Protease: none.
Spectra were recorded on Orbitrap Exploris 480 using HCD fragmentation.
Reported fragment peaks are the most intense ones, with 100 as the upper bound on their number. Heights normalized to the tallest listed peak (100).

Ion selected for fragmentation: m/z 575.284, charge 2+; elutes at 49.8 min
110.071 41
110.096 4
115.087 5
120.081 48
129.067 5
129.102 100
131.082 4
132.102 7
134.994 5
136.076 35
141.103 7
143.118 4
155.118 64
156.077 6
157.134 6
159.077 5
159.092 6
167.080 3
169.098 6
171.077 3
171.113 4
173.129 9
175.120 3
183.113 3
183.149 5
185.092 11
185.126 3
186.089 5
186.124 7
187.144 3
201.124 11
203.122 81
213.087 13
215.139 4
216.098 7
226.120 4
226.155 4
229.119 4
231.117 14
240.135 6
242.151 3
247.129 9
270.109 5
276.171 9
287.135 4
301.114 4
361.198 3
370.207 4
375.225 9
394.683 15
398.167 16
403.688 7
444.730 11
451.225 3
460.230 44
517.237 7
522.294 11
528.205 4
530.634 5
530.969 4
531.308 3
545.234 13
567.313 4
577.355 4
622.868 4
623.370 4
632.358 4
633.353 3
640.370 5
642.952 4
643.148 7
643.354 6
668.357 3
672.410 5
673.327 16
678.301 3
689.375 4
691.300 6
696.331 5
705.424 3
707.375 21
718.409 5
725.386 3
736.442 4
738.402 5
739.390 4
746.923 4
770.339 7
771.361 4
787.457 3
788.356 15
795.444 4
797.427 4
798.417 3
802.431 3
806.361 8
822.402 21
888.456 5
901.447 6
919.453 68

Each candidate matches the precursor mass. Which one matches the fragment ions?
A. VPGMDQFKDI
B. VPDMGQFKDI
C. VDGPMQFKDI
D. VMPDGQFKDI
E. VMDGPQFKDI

Answer: D

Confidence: 99%
Assigned peaks: 132.10 y1; 247.13 y2; 375.23 y3; 522.29 y4; 707.38 y6; 822.40 y7; 919.45 y8; 460.23 y8^2+; 231.12 b2; 229.12 y2-H2O; 901.45 y8-H2O; 451.23 y8-H2O^2+; 517.24 y9-NH3^2+; 203.12 a2; 270.11 int PDG; 301.11 int DGQ; 398.17 int PDGQ; 545.23 int PDGQF; 673.33 int PDGQFK; 120.08 immonium F